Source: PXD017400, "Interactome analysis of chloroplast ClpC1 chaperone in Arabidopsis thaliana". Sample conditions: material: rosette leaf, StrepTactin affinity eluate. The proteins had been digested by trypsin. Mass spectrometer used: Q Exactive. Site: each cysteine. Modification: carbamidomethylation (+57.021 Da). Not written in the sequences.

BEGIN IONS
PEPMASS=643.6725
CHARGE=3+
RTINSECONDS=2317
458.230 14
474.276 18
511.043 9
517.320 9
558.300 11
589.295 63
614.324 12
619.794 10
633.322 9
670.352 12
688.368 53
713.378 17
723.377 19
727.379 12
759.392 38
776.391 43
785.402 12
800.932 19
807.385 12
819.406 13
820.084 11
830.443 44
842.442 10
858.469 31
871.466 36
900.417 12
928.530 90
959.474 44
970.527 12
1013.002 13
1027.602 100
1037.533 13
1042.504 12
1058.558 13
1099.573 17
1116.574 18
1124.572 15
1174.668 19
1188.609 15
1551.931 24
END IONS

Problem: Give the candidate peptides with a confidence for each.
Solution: SGALEVGKEVEAAVDADLR
Confidence: very high

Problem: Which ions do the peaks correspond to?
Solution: 474.276 y4, 589.295 y5, 688.368 y6, 759.392 y7, 830.443 y8, 959.474 y9, 1058.558 y10, 800.932 y15^2, 458.230 b5, 614.324 b7, 871.466 b9, 970.527 b10, 1099.573 b11, 670.352 y6-H2O, 727.379 y14-H2O^2

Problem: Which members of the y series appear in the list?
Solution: y4, y5, y6, y7, y8, y9, y10 and y15.

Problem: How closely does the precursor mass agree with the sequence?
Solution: Error in ppm: +5.5 (calculated m/z 643.6690).

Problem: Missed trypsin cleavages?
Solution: 1 found, after K8.